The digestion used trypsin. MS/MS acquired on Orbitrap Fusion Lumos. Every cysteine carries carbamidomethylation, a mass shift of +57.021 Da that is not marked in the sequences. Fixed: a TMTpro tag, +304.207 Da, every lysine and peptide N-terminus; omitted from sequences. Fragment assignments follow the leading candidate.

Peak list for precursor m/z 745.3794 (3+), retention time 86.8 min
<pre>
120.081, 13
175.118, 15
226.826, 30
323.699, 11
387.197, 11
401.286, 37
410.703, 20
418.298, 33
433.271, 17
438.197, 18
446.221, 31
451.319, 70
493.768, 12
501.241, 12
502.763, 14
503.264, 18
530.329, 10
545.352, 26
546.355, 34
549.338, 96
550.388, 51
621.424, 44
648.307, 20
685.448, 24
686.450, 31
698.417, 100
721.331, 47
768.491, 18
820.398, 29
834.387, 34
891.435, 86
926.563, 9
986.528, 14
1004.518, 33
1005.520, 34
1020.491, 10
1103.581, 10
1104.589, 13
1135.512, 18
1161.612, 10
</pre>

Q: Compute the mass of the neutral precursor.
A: 2233.116 Da, obtained as 3 × (m/z − 1.00728).

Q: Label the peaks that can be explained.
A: 175.118 y1; 387.197 y3; 501.241 y4; 648.307 y5; 834.387 y6; 1020.491 y8; 1135.512 y9; 418.298 b1; 549.338 b2; 986.528 b6; 438.197 int. PPNE; 120.081 immonium F

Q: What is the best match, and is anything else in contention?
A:
1. IMPPNEIDSVWFNPDR, 99%
Probable second peptide in the scan: EGDDVALVGFGTFAVK/3 at m/z 745.08, with 451.319 y1; 550.388 y2; 621.424 y3; 721.331 b4; 768.491 y4; 820.398 b5; 891.435 b6; 926.563 y6; 1004.518 b7; 1103.581 b8